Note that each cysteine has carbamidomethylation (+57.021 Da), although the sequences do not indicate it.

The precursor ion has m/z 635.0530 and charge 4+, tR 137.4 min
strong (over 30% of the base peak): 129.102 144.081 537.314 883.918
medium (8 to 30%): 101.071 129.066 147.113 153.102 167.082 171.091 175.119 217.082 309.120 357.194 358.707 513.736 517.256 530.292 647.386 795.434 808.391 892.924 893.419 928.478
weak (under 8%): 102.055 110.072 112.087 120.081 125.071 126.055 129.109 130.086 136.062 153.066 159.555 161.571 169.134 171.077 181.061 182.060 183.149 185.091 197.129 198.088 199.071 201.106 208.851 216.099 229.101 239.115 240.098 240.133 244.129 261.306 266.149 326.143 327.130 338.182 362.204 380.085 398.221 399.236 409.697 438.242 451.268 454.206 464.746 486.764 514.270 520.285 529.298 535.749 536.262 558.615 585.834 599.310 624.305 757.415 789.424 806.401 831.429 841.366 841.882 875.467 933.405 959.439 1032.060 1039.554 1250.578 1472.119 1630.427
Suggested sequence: QSQQPMKPIS(+79.97)PVKDPVS(+79.97)PASQK
Match probability: 90%
PTMs: phosphorylation on S10 and phosphorylation on S17
Theoretical neutral mass: 2536.1798 Da
Mass error: +1.2 ppm
Share of listed intensity explained: 30%
From protein: TP53-binding protein 1 (TP53BP1, Q12888)
Taxon: Homo sapiens
Order taken from the database: Q1-S2, Q3-D14, P15-S17, P18-A19, S20-Q21
What each peak is: [(101.071, "a1"), (129.102, "y1-H2O"), (130.086, "y1-NH3"), (147.113, "y1"), (198.088, "b2-H2O"), (199.071, "b2-NH3"), (216.099, "b2"), (326.143, "b3-H2O"), (327.130, "b3-NH3"), (362.204, "y3"), (398.221, "y8-H3PO4^2"), (454.206, "b4-H2O"), (530.292, "y5"), (599.310, "y6-H3PO4"), (795.434, "y8-H3PO4"), (806.401, "y15-H3PO4^2"), (893.419, "y8")]

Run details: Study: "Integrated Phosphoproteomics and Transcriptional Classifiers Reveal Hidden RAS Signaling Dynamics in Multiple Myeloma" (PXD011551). Organism(s): Homo sapiens. Recorded for this sample: health: multiple myeloma; strain: MM.1S; extract: phosphopeptide enrichment (Fe3+-IMAC). For digestion, trypsin was used. Mass spectrometer Q Exactive Plus, fragmentation HCD.